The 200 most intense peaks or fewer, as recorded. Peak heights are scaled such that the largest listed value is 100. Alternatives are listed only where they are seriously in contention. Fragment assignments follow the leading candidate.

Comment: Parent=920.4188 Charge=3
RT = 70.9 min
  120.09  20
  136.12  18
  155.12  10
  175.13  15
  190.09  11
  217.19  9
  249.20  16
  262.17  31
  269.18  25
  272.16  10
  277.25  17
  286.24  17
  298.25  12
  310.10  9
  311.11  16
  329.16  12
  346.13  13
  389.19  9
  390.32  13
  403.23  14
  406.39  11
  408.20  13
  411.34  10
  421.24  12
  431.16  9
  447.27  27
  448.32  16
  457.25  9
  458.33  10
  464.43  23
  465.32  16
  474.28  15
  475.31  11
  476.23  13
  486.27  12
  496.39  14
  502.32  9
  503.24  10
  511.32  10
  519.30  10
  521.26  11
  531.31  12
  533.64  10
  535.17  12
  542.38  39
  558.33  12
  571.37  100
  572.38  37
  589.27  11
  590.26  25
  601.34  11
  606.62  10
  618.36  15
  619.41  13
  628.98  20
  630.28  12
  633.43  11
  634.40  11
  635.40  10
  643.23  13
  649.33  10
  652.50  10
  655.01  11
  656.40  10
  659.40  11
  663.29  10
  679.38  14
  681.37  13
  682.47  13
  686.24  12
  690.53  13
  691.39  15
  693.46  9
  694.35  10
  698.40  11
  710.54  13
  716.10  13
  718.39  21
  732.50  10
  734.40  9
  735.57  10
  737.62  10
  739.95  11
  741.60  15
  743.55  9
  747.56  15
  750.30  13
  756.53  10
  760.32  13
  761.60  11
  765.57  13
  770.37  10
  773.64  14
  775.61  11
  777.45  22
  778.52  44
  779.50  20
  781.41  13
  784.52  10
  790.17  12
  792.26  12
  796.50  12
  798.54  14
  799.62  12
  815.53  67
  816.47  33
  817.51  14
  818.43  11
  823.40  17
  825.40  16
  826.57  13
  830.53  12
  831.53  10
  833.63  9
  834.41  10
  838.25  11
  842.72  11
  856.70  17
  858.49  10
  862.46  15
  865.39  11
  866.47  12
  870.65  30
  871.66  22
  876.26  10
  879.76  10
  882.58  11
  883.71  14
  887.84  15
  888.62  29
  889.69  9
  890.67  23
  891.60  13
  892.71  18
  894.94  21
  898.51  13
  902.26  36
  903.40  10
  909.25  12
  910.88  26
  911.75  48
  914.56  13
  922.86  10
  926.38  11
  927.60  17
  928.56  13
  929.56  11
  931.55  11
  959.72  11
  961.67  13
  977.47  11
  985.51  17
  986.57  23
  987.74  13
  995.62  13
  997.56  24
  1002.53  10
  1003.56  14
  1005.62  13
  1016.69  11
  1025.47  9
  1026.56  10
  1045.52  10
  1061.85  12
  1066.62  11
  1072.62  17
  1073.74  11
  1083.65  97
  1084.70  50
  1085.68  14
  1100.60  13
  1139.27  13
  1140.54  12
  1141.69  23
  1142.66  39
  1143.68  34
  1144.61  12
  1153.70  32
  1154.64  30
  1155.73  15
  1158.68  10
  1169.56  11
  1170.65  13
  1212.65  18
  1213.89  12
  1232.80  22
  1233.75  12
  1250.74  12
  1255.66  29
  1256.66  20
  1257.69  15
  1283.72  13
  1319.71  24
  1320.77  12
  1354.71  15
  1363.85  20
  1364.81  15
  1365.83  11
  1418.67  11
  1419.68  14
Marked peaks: 175.13 [y1], 262.17 [y2], 474.28 [y4], 571.37 [y5], 718.39 [y6], 815.53 [y7], 986.57 [y9], 1083.65 [y10], 542.38 [y10^2], 1212.65 [y11], 1283.72 [y12], 277.25 [b2], 633.43 [b6], 796.50 [b7], 995.62 [b9], 1158.68 [b10], 778.52 [b7-H2O], 120.09 [imm F], 136.12 [imm Y], 572.38 [y5 13C], 779.50 [b7-H2O 13C], 816.47 [y7 13C], 987.74 [y9 13C], 1084.70 [y10 13C]
Best hit: IYTSPAYAQYC(cam)GTAEPGNPFPPDSR
Conf.: 0.99
Molecular formula: C123H175N31O40S; Calculated mass: 2758.2333 Da; Cleavages seen: 15 of 24; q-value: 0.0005; Taxon: Toxoplasma gondii; Order not fixed by the main ion series: I1-Y2, T3-A6, A8-Q9, C11-T13, G17-N18, P22-D23

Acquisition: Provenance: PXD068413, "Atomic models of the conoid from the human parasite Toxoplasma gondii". Biological source: Toxoplasma gondii. The sample was digested using trypsin. Mass spectrometer: Orbitrap Eclipse. Low-resolution MS/MS; allow 0.5 m/z on fragment masses.